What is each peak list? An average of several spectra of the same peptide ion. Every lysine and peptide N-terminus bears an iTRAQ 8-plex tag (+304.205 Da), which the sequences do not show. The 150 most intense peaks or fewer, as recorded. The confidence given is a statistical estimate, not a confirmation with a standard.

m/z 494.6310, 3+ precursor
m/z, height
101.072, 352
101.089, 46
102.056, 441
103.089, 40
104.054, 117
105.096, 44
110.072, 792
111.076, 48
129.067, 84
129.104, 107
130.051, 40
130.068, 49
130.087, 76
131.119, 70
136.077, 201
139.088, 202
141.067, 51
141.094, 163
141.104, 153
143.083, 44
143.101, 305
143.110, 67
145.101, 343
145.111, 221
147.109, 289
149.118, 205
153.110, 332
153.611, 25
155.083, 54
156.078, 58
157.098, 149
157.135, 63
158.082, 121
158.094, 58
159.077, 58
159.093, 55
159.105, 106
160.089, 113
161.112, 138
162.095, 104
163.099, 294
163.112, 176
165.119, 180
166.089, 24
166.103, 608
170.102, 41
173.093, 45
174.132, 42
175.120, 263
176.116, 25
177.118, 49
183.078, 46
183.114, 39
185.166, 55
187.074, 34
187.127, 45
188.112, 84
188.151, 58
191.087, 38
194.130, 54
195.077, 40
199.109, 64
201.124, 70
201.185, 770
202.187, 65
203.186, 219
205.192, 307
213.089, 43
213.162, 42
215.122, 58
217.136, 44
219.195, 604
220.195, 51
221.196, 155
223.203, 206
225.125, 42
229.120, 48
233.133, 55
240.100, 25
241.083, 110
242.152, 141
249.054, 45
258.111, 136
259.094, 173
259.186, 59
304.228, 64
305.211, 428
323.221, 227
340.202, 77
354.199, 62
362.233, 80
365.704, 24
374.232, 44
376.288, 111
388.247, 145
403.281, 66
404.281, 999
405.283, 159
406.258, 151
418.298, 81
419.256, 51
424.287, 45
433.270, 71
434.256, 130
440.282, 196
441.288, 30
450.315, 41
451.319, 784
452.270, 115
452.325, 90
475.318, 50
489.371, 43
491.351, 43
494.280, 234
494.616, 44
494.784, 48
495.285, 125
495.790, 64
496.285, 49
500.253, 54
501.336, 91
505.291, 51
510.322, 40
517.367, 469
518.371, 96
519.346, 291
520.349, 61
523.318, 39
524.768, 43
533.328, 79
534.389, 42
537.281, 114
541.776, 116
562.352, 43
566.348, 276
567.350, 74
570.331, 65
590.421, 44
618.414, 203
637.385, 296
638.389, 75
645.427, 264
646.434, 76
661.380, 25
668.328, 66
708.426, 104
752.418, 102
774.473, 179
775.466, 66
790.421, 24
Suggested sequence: VLQEAADK
Confidence in the match: 99%
Also possible: none
Mods: only the fixed ones | Theoretical neutral mass: 1480.8711 Da | Share of listed intensity explained: 27% | Backbone bonds with an ion: 7 of 7 | Source protein: Polyphosphate kinase (ppk, P0A7B1) | Location: 21-28 | Residues the ladder does not order: none
Matched peaks:
* 101.07 = imm(Q)
* 102.06 = imm(E)
* 305.21 = intact tag
* 376.29 = a1
* 404.28 = b1
* 405.28 = b1 13C
* 451.32 = y1
* 452.33 = y1 13C
* 489.37 = a2
* 517.37 = b2
* 518.37 = b2 13C
* 566.35 = y2
* 567.35 = y2 13C
* 637.39 = y3
* 638.39 = y3 13C
* 645.43 = b3
* 646.43 = b3 13C
* 708.43 = y4
* 774.47 = b4
* 775.47 = b4 13C

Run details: The sample derives from Escherichia coli. Dissociation method: HCD.